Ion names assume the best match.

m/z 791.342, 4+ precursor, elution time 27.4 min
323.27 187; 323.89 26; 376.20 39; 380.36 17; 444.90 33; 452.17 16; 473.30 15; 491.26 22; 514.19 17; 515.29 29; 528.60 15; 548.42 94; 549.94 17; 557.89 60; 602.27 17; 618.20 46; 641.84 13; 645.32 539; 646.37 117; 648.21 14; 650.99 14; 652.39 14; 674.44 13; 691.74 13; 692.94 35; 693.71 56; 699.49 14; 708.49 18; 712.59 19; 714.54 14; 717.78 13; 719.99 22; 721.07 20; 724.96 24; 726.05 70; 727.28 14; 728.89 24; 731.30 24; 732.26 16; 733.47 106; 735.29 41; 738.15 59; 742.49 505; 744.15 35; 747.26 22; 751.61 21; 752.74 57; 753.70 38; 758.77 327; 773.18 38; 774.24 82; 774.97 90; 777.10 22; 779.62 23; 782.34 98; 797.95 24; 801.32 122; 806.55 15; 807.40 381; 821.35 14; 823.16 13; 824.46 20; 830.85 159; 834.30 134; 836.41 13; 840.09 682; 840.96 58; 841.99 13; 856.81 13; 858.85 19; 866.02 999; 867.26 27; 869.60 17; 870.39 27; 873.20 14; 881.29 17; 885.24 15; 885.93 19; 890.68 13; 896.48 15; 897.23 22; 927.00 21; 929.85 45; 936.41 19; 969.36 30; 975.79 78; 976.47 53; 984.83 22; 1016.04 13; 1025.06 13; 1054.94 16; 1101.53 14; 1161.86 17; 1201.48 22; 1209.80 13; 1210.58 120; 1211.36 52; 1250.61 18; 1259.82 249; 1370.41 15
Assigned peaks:
ion	m/z
y1	376.20
y2	491.26
y3	548.42
y4	645.32
b2	515.29
b5++	444.90
b7++	557.89
b4-NH3	742.49
b18+++ or b19-H3PO4+++	807.40
b19+++ or b20-H3PO4+++	840.09
b19++ or y20++	1259.82
y4 isotope	646.37
Best hit: [TMT6plex]-REEDEPEERS[Phospho]GDETPGS[Phospho]EVPGDK[TMT6plex], about even, 40%; else [TMT6plex]-REEDEPEERS[Phospho]GDET[Phospho]PGSEVPGDK[TMT6plex], less likely, 35%; else [TMT6plex]-REEDEPEERSGDET[Phospho]PGS[Phospho]EVPGDK[TMT6plex], less likely, 25%
The site of the modification is ambiguous.
Precursor neutral mass: 3161.339 Da

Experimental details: The sample derives from Homo sapiens. Cleaved with trypsin. Spectra from Orbitrap Fusion Lumos, fragmentation method CID. MS2 resolution: low (0.5 m/z tolerance).